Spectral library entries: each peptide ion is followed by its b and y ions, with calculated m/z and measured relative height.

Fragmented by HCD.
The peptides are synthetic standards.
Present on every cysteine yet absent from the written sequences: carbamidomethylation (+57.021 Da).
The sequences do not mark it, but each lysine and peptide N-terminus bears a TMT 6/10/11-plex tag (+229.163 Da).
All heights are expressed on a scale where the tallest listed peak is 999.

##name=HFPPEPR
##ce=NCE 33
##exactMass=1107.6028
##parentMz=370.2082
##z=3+
175.119 130 = y1,
184.118 70 = b1++,
249.637 100 = y4++,
257.652 30 = b2++,
272.172 679 = y2,
298.164 230 = y5++,
306.179 30 = b3++,
367.229 999 = b1,
401.214 40 = y3,
498.267 709 = y4,
514.298 420 = b2,
595.320 250 = y5

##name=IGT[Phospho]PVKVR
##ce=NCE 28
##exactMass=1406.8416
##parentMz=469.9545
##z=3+
175.119 40 = y1,
316.226 40 = y3++,
414.287 999 = y5++,
567.838 20 = b6++,
581.290 20 = b3,
617.372 30 = b7++

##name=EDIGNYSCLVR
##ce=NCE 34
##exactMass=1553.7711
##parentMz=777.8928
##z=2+
175.119 549 = y1,
274.187 60 = y2,
359.213 300 = b1,
387.271 50 = y3,
474.240 999 = b2,
547.302 30 = y4,
587.324 220 = b3,
634.334 80 = y5,
644.345 110 = b4,
758.388 370 = b5,
797.397 80 = y6,
911.440 50 = y7,
921.452 140 = b6,
968.462 310 = y8,
1008.484 110 = b7,
1081.546 609 = y9,
1168.514 190 = b8,
1196.573 250 = y10,
1281.598 150 = b9,
1380.667 150 = b10

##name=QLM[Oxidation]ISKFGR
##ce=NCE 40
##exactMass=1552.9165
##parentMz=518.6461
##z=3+
120.081 263 = imm. F,
175.119 579 = y1,
232.140 105 = y2,
358.229 999 = b1,
368.737 368 = y4++,
379.209 158 = y3,
412.253 158 = y5++,
468.795 158 = y6++,
471.313 736 = b2,
588.365 105 = b6++,
598.855 53 = y8++,
618.348 158 = b3,
661.899 210 = b7++,
690.410 53 = b8++,
736.467 105 = y4,
823.499 158 = y5,
936.583 105 = y6

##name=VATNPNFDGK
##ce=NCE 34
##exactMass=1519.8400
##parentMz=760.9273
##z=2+
329.239 450 = b1,
376.276 80 = y1,
400.276 330 = b2,
433.297 999 = y2,
453.748 40 = y6++,
501.323 260 = b3,
548.324 130 = y3,
615.366 529 = b4,
695.393 120 = y4,
712.419 40 = b5,
809.435 70 = y5,
826.462 60 = b6,
906.488 719 = y6,
973.530 60 = b7,
1020.531 160 = y7,
1088.557 370 = b8,
1121.579 180 = y8,
1192.616 340 = y9